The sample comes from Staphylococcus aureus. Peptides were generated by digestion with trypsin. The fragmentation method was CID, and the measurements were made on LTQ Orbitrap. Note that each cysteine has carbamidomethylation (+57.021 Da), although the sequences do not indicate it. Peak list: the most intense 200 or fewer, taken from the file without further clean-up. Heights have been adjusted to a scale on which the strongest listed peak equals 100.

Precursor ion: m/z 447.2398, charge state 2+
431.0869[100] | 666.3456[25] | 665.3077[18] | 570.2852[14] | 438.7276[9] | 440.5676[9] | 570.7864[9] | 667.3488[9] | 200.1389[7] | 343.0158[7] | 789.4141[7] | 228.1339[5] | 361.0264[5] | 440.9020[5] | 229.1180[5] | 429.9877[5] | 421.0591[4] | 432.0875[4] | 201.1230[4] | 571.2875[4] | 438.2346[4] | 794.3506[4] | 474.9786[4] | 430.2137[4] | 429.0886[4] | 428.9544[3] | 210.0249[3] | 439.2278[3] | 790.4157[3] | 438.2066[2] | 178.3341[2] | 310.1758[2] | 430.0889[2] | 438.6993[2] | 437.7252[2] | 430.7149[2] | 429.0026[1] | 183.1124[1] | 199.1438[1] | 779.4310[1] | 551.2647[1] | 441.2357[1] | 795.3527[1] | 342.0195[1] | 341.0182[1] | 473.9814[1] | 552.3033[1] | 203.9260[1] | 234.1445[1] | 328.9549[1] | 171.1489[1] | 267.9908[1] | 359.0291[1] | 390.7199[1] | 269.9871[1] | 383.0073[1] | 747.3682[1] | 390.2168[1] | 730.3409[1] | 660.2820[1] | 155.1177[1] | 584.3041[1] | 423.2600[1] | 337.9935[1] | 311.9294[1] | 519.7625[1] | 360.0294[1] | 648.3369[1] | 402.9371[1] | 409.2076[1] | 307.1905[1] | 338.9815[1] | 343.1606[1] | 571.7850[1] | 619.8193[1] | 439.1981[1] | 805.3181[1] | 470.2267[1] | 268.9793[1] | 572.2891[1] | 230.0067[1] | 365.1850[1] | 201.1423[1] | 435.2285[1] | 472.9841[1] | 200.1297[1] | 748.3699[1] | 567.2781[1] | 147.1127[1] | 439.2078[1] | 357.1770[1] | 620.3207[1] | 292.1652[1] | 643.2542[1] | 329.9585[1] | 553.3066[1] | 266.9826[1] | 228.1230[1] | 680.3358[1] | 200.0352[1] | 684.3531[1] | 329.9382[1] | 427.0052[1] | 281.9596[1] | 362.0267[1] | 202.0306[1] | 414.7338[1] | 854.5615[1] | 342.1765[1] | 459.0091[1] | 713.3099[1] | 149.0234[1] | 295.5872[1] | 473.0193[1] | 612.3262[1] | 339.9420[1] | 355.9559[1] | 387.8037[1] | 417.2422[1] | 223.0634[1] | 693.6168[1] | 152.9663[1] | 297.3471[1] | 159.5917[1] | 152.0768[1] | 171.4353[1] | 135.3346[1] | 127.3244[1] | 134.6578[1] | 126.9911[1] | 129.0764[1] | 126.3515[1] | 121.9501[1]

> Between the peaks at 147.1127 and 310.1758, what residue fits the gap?
With a residue mass of 163.0633, tyrosine (Y) matches the gap of 163.0631.

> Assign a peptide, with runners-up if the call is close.
NLNEIYK, 95%

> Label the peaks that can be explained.
147.1127: y1+, 200.1389: a2+, 201.1423: a2+ iso1, 228.1339: b2+, 292.1652: y2-H2O+, 310.1758: y2+, 342.1765: b3+, 390.2168: y6++, 423.2600: y3+, 438.2346: precursor-H2O++, 438.7276: precursor-NH3++, 439.2278: precursor-NH3++ iso1, 552.3033: y4+, 553.3066: y4+ iso1, 567.2781: b5-NH3+, 584.3041: b5+, 648.3369: y5-H2O+, 666.3456: y5+, 667.3488: y5+ iso1, 730.3409: b6-NH3+, 747.3682: b6+, 748.3699: b6+ iso1, 779.4310: y6+

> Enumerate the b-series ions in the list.
b2, b3, b5 and b6.